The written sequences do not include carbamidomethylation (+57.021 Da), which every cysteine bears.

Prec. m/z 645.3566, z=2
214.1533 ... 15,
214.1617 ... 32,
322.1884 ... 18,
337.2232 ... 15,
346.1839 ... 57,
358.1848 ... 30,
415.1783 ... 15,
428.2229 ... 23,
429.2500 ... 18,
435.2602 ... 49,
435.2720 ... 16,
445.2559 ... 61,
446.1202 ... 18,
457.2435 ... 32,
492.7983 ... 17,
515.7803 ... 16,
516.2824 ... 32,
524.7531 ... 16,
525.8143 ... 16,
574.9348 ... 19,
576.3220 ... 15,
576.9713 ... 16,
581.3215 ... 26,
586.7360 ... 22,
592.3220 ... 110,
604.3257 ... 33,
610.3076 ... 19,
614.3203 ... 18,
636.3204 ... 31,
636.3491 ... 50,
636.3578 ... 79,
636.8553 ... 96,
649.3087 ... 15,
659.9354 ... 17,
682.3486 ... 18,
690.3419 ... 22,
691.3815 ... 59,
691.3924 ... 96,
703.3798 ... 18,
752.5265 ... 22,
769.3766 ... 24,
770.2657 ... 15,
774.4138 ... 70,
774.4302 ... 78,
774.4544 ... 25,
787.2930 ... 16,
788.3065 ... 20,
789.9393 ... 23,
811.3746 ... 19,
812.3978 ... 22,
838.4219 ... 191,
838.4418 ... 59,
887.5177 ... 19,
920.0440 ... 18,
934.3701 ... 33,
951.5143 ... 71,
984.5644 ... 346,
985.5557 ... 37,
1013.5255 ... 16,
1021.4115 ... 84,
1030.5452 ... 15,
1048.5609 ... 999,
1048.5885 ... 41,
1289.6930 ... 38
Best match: QIPIM(ox)VFVGNR
Assignment confidence: 0.99
PTMs: oxidation on M5
Monoisotopic mass: 1288.6962 Da
Precursor mass error: +1.9 ppm
Intensity explained: 61%
Cleavages seen: 8 of 10
Neutral mass: 1288.699 Da
Residues whose order the peaks leave open: G9-R11
Labelled peaks:
y9 1048.56
y9-CH4SO 984.56
y7 838.42
y5 592.32
y6 691.39
y7-CH4SO 774.43
y8 951.51
y4 445.26
y3 346.18
precursor-H2O++ 636.35
b4-NH3 435.26
y10++ 581.32
y4-NH3 428.22
y8-CH4SO 887.52
a2 214.15

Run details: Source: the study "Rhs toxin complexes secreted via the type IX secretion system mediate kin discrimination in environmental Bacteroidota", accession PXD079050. Sample: Chryseobacterium nematophagum. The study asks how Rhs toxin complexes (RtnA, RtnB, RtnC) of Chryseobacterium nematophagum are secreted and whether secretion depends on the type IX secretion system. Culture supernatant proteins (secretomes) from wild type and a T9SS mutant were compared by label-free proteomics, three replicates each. Conditions of this sample: material: culture supernatant (secreted proteins); time: overnight culture; extract: TCA precipitation. The proteins had been digested by trypsin. These spectra were measured on timsTOF HT.